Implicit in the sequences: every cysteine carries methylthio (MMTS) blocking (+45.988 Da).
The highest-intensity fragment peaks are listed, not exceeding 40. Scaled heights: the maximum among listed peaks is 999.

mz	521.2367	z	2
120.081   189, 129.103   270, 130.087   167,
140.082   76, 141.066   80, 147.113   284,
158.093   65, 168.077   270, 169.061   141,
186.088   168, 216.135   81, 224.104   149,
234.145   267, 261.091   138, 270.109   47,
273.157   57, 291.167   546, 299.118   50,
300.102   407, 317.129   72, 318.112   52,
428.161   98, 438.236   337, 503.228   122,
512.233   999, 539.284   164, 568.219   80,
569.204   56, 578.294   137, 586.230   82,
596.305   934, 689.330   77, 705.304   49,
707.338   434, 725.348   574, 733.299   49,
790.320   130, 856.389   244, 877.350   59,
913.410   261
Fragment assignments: [(120.08, "F immonium"), (129.10, "y1-H2O+"), (130.09, "y1-NH3+"), (147.11, "y1+"), (158.09, "a2+"), (168.08, "b2-H2O+"), (169.06, "b2-NH3+"), (186.09, "b2+"), (216.14, "y2-H2O+"), (234.15, "y2+"), (261.09, "int ME"), (273.16, "y3-H2O+"), (291.17, "y3+"), (299.12, "b3-H2O+"), (300.10, "b3-NH3+"), (317.13, "b3+"), (318.11, "int GME"), (428.16, "b4-H2O+"), (438.24, "y4+"), (512.23, "precursor-H2O++"), (539.28, "y5+"), (578.29, "y6-H2O+"), (586.23, "b6-H2O+"), (596.31, "y6+"), (707.34, "y7-H2O+"), (725.35, "y7+"), (733.30, "b7-H2O+"), (790.32, "b8-H2O+"), (856.39, "y8+"), (877.35, "b9-H2O+"), (913.41, "y9+")]
Proposed sequence: QGMEGTFGSK (99%)
Calculated monoisotopic mass: 1040.4597 Da; Error: -0.8 ppm; Matched intensity: 91%; Neutral mass: 1040.459 Da; Stretches of unproven order: none

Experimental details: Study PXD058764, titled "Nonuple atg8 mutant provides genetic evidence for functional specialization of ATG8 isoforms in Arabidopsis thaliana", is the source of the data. The analysed material came from Arabidopsis thaliana. Sample details: strain: Col-0; material: seedlings, 7-day-old; extract: streptavidin pull-down of biotinylated proteins, on-bead trypsin digest. Proteins were proteolysed with trypsin. Mass spectrometer Orbitrap Exploris 480, fragmentation HCD.